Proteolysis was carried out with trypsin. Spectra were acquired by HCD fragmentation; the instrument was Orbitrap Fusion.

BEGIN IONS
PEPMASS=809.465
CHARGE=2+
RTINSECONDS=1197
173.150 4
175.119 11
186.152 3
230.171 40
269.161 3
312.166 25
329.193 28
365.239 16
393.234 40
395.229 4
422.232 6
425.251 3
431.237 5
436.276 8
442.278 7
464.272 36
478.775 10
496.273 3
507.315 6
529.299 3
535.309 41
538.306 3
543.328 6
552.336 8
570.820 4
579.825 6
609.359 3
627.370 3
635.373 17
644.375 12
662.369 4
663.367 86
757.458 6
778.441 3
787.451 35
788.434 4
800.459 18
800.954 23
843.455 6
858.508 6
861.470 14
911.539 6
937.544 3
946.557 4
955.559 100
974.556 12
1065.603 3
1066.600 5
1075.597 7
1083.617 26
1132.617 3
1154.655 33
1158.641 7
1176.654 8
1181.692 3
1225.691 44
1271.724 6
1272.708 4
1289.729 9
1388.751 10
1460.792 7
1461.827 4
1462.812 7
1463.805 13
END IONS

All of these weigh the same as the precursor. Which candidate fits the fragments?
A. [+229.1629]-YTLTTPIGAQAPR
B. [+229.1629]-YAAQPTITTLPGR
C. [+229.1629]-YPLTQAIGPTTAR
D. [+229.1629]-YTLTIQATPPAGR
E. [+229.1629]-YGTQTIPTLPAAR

(B)
b and y ions matched: 3 for A, 20 for B, 4 for C, 3 for D and 3 for E.

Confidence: firm, 99%
Peak annotations: 175.119: y1; 230.171: intact tag; 312.166: y3-NH3; 329.193: y3; 365.239: a1; 393.234: b1; 425.251: y4-NH3; 436.276: a2; 442.278: y4; 464.272: b2; 507.315: a3; 535.309: b3; 543.328: y5; 627.370: internal PTITTL; 635.373: a4; 644.375: y6; 663.367: b4; 757.458: y7; 800.459: p-H2O(2+); 800.954: p-NH3(2+); 843.455: b6-H2O; 858.508: y8; 861.470: b6; 937.544: y9-H2O; 946.557: a7; 955.559: y9; 974.556: b7; 1065.603: y10-H2O; 1066.600: y10-NH3; 1075.597: b8; 1083.617: y10; 1154.655: y11; 1158.641: b9-H2O; 1176.654: b9; 1225.691: y12; 1271.724: b10-H2O; 1272.708: b10-NH3; 1289.729: b10